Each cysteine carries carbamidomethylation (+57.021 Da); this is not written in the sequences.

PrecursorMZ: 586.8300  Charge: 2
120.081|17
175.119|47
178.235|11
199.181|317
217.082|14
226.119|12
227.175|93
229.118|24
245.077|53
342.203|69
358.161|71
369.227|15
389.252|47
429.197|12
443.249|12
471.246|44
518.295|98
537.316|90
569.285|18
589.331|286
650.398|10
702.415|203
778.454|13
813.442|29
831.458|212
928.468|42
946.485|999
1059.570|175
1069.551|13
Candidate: LLDELAETLR 0.99
Formula: C51H89N13O18
Calculated monoisotopic mass: 1171.6449 Da
Error: +0.5 ppm
Matched intensity: 93%
Backbone bonds with an ion: 8 of 9
Neutral mass: 1171.645 Da
Stretches of unproven order: T8-L9
Peak annotations:
y8 946.485
a2 199.181
y5 589.331
y7 831.458
y6 702.415
y9 1059.570
y4 518.295
b2 227.175
int. LDE 358.161
b3 342.203
int. DE 245.077
y1 175.119
y3 389.252
b4 471.246
y8-H2O 928.468
y7-H2O 813.442
int. LD 229.118
int. DE-CO 217.082
a4 443.249
int. DELA 429.197

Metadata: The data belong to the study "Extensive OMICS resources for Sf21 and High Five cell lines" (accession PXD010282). Species listed for the study: Spodoptera frugiperda and Trichoplusia ni. The sample: strain: High Five; material: cells; extract: tryptic peptides, high pH reversed-phase prefractionated; method: MaxQuant Andromeda peak list, HCD FTMS. Enzyme used for proteolysis: trypsin. Charge deconvolution was applied to those fragments whose charge was readable.